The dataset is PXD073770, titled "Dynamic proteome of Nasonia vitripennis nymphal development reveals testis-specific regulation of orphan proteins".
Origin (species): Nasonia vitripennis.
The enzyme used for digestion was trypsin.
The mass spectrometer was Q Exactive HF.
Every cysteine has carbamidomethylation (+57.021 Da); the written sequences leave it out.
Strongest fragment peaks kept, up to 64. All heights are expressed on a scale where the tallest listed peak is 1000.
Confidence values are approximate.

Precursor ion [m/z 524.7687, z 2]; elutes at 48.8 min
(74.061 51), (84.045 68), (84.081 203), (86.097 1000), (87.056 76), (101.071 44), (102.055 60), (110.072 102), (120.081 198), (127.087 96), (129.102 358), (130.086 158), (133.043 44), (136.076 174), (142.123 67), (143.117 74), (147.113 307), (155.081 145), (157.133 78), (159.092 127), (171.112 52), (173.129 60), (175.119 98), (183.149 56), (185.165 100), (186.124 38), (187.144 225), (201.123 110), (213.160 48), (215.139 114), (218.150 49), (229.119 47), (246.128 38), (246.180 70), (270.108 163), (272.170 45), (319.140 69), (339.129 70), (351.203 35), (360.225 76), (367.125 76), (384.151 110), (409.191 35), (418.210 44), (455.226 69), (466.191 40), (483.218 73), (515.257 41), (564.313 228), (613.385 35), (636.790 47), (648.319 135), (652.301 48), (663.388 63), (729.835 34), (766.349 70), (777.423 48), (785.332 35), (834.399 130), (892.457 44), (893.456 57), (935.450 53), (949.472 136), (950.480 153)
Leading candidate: ITWSDVEAK 99%
Mods: none
Monoisotopic mass: 1047.5237 Da
Bond coverage: 5 of 8
Protein match: Glycine--tRNA ligase (100123216, A0A7M7GBT4)
Assignments: 74.061 is imm T; 84.045 is imm E-H2O; 84.081 is imm K-NH3; 86.097 is imm L/I; 102.055 is imm E; 129.102 is y1-H2O; 130.086 is y1-NH3; 147.113 is y1; 159.092 is imm W; 187.144 is a2; 201.123 is y2-NH3; 215.139 is b2; 218.150 is y2; 409.191 is y7-NH3^2; 648.319 is y6; 834.399 is y7; 935.450 is y8